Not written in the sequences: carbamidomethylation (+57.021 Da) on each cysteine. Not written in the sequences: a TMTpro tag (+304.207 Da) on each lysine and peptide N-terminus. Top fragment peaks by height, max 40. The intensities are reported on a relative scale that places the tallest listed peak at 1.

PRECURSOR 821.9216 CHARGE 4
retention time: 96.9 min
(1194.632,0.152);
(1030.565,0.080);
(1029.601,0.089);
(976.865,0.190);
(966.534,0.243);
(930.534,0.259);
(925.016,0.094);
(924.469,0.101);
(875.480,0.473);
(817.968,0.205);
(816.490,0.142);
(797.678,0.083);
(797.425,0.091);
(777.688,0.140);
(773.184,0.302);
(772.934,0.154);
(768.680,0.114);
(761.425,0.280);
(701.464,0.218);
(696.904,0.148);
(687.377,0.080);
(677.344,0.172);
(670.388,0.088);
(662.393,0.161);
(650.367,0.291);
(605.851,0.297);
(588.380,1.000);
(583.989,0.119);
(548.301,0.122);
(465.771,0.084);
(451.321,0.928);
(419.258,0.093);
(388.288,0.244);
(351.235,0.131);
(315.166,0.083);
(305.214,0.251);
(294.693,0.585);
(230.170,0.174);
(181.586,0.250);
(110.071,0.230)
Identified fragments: 110.07 [Imm-H], 294.69 [y2 2+], 305.21 [tag ion], 351.24 [y3 2+], 419.26 [b1], 451.32 [y1], 465.77 [y5 2+], 548.30 [b2], 588.38 [y2], 605.85 [b5 2+], 662.39 [b6 2+], 670.39 [y9-H3PO4 2+], 677.34 [b3], 696.90 [b7-H3PO4 2+], 701.46 [y3], 761.43 [b8-H3PO4 2+], 797.43 [parent-H3PO4 4+], 797.68 [parent-H3PO4 4+ iso1], 816.49 [y4], 817.97 [b9-H3PO4 2+], 875.48 [b10-H3PO4 2+], 924.47 [b10 2+], 925.02 [b11-H3PO4 2+], 930.53 [y5], 1029.60 [y6]
Candidate: NEETKLS(+79.97)EIDVT(+79.97)QVNDIHK 99%
Mods: phosphorylation on S7 and phosphorylation on T12 | Theoretical neutral mass: 3283.6560 Da | Bonds covered: 12 of 18 | Taxon: Plasmodium falciparum

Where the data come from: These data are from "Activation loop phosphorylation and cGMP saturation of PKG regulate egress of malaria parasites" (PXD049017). Taxonomy: Plasmodium falciparum 3D7. The sample: strain: 3D7; material: schizonts; treatment: compound 2 for 2 h then washout for 15 min; extract: phosphopeptides (SMOAC TiO2 and Fe-NTA), high pH reversed-phase fraction; tmt mix: PKG-GFP control, pkg T695A and pkg T695E lines (rapamycin treated), 3 biological x 2 technical replicates; fraction: 4. The enzyme used for digestion was trypsin. These are HCD spectra acquired on Orbitrap Eclipse.